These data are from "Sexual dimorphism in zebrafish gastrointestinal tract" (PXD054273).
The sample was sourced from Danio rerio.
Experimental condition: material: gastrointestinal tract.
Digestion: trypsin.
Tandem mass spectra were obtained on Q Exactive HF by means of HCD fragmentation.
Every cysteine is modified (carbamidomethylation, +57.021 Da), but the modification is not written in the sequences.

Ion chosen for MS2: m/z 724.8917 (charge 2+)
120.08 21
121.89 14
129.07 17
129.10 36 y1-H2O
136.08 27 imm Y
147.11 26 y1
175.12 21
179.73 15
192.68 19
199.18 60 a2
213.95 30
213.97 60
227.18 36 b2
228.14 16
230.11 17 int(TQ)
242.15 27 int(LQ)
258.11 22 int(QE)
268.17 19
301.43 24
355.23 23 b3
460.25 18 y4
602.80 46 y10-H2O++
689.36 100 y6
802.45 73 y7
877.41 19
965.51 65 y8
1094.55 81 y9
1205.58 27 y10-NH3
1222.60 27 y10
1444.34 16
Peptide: ILQEYITQQGQK [0.99]
Mods: none; Formula: C64H105N17O21; Calculated mass: 1447.7671 Da; Precursor error: +1.2 ppm; Bond coverage: 7 of 11; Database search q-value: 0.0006; Protein match: AP-1 complex subunit mu-2 (ap1m2, F1R3L9); Residues: 130-141; Species: Danio rerio